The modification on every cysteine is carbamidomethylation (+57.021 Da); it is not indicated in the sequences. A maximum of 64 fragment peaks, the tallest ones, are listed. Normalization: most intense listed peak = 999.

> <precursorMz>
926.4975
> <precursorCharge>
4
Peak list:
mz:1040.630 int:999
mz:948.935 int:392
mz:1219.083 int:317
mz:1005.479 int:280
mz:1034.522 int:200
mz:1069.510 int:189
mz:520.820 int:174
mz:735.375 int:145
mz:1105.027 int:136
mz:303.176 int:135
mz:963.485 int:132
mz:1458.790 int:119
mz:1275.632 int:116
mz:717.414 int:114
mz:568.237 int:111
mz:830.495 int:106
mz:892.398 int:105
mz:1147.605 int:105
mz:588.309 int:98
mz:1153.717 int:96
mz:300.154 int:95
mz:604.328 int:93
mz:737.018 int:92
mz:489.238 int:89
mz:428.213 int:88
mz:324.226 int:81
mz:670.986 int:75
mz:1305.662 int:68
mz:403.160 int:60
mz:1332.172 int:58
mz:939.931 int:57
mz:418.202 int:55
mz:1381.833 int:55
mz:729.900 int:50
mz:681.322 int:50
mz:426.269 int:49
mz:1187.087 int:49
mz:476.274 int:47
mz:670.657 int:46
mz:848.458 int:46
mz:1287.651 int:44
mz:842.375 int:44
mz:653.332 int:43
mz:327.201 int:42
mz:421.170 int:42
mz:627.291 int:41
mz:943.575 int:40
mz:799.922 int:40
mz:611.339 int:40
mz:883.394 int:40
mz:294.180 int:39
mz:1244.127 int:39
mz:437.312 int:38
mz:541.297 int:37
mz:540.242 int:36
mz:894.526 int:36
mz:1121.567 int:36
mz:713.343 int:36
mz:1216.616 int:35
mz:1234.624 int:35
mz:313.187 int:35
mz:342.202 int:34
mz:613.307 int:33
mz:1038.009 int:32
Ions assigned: none made
Candidate sequences: no reliable match
Precursor neutral mass: 3701.961 Da

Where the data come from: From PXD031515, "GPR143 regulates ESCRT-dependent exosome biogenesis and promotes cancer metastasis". Origin (species): Homo sapiens. Which instrument? Q Exactive.